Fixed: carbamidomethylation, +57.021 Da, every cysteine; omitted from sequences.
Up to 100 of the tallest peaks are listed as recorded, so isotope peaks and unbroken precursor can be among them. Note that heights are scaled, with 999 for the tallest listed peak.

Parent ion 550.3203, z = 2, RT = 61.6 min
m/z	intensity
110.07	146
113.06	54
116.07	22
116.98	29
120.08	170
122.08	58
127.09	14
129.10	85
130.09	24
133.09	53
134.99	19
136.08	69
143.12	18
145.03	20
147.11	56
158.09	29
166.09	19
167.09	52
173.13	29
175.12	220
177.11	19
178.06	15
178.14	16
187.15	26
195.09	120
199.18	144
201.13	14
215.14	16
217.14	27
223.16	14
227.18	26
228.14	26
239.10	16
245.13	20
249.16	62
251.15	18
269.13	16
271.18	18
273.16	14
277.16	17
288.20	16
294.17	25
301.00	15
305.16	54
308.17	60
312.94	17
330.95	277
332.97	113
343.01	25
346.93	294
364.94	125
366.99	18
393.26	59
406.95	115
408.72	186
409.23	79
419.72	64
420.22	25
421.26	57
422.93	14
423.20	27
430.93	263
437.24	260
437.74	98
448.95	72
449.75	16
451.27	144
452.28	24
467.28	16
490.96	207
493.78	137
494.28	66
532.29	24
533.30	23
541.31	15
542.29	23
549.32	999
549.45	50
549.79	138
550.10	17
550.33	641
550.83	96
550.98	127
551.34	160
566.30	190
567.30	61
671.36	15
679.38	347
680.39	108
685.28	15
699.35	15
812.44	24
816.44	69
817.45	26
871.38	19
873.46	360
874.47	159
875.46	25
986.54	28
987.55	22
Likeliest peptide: LLGHLDYIR (0.99)
Modified residues: none
Calculated mass: 1098.6186 Da
Error: +6.8 ppm
Share of listed intensity explained: 41%
Backbone bonds with an ion: 8 of 8
From protein: Coatomer subunit alpha (COPA, P53621)
Position in protein: 89-97
Species: Homo sapiens
Peak labels: y1 175.12, y2 288.20, y3 451.27, y4 566.30, y5 679.38, y6 816.44, y6(2+) 408.72, y7 873.46, y7(2+) 437.24, y8 986.54, y8(2+) 493.78, b2 227.18, b4 421.26, y1-NH3 158.09, y2-NH3 271.18, a2 199.18, a4 393.26, precursor-H2O(2+) 541.31, internal GH-CO 167.09, internal GH 195.09, internal HL-CO 223.16, internal YI-CO 249.16, internal HL 251.15, internal YI 277.16, internal LGH 308.17, internal GHLD 423.20, imm H 110.07, imm Y 136.08, y6(2+) 13C 409.23, y7(2+) 13C 437.74, y8(2+) 13C 494.28, y4 13C 567.30, y5 13C 680.39, y6 13C 817.45, y7 13C 874.47, y8 13C 987.55

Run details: This one is from Homo sapiens. For these spectra the fragmentation method was HCD.